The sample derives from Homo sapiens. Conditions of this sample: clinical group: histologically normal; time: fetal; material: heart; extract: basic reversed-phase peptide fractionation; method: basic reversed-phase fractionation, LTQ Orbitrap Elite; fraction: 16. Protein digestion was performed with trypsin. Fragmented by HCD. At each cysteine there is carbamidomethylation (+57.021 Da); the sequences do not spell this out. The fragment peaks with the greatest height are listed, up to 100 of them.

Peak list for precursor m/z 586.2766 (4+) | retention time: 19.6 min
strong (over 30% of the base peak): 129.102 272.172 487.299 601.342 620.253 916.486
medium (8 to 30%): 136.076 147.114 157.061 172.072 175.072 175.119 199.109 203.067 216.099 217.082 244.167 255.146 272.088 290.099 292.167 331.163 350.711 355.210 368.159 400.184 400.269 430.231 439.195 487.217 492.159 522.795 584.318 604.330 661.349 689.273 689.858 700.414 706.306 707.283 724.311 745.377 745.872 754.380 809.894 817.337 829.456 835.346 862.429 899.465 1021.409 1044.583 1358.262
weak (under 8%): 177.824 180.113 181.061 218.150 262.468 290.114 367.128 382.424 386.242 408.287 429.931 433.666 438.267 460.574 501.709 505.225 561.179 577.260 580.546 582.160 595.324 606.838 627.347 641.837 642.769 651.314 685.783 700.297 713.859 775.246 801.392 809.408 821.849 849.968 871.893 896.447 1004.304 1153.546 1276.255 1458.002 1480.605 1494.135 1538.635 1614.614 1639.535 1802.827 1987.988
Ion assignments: 136.076 is imm Y | 157.061 is int. SS-H2O | 172.072 is int. GN | 175.072 is int. SS | 175.119 is y1 | 199.109 is b2-NH3 | 203.067 is int. SD | 216.099 is int. SQ | 217.082 is int. SE | 255.146 is y2-NH3 | 272.088 is int. SDS-H2O | 272.172 is y2 | 290.099 is int. SDS | 292.167 is y5-H2O^2 | 331.163 is b3 | 350.711 is y6^2 | 400.184 is b4-H2O | 400.269 is y3 | 487.217 is b5-H2O | 487.299 is y4 | 505.225 is b5 | 522.795 is y9^2 | 584.318 is y5-NH3 | 595.324 is y10-H2O^2 | 601.342 is y5 | 604.330 is y10^2 | 620.253 is b6 | 661.349 is y11^2 | 689.273 is b7-H2O | 689.858 is y12^2 | 700.414 is y6 | 707.283 is b7 | 745.377 is y13-H2O^2 | 745.872 is y13-NH3^2 | 754.380 is y13^2 | 809.408 is y14-H2O^2 | 809.894 is y14-NH3^2 | 817.337 is b8-H2O | 821.849 is b15^2 | 829.456 is y7 | 835.346 is b8 | 899.465 is y8-NH3 | 916.486 is y8 | 1021.409 is b10 | 1044.583 is y9
Top hit: KSDSSDSQEGNYKSEVNSKPR 99%
Modified residues: none
Calculated mass: 2341.0782 Da
Cleavages seen: 17 of 20
Species: Homo sapiens
Precursor neutral mass: 2341.077 Da
Stretches of unproven order: K1-D3